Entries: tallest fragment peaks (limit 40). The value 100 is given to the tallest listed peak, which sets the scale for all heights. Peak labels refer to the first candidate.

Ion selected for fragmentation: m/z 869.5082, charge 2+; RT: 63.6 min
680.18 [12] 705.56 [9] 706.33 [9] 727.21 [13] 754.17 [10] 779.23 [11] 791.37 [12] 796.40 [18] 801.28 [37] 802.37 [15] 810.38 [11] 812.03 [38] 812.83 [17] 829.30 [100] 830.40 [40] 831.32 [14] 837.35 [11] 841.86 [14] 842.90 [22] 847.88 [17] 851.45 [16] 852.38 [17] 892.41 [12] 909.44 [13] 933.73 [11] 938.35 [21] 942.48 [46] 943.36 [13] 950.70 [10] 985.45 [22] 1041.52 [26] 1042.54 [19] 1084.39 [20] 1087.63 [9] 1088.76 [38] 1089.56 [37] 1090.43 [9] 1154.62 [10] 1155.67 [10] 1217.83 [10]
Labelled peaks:
mz,ion
829.30,y(7)
942.48,y(8) +I
1041.52,y(9) +V
1154.62,y(10) +L
791.37,y(14)++
796.40,b(8)
909.44,b(9) +I
892.41,b(9)-NH3
830.40,y(7) isotope
943.36,y(8) isotope
1042.54,y(9) isotope
Top hit: VGEALNLVIPFQGKPR
Estimated confidence: probable
Mods: none
Calculated mass: 1736.9937 Da
Precursor mass error: +4.7 ppm
Intensity explained: 39%
Order taken from the database: V1-G2, E3-N6, P10-R16

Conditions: Peptides were produced with trypsin as the protease. MS2 fragmentation method: CID. MS2 resolution: low (0.5 m/z tolerance).